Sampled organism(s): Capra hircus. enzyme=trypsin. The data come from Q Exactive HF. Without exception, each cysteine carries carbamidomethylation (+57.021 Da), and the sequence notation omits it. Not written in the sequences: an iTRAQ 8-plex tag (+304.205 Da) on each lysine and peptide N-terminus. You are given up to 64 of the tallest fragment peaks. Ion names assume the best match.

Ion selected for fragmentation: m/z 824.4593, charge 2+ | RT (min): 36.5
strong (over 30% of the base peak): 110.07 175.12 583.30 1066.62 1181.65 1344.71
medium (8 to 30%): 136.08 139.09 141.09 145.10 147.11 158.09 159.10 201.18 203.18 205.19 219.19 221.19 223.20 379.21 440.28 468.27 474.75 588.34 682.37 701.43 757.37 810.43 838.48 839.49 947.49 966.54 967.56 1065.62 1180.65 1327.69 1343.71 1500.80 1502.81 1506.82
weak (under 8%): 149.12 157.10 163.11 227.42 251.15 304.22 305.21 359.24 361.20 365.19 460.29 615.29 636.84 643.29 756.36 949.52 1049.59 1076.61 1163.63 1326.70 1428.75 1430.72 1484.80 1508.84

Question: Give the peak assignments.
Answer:
- 110.07: immonium H
- 136.08: immonium Y
- 158.09: y1-17
- 175.12: y1
- 305.21: cleaved tag
- 359.24: y3
- 365.19: internal-VQH
- 379.21: internal-QHL
- 440.28: a1
- 460.29: y4
- 468.27: b1
- 583.30: b2
- 588.34: y5
- 682.37: b3
- 701.43: y6
- 810.43: b4
- 838.48: y7
- 947.49: b5
- 949.52: y8-17
- 966.54: y8
- 1065.62: y9
- 1163.63: y10-17
- 1180.65: y10
- 1343.71: b9-17

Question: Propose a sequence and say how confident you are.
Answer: YDVQHLQTALR 0.99

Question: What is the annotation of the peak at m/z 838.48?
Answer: Ion y7 is the peak at m/z 838.48: the last 7 residues (HLQTALR), charge 1+.

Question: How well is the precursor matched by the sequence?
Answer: With a calculated m/z of 824.4596, the error comes to -0.4 ppm.

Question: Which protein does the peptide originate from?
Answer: Golgi SNAP receptor complex member 2 (GOSR2, A0A452ETW5), residues 77 to 87; number of other genes with the same peptide: 1.

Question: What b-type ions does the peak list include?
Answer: b1, b2, b3, b4 and b5.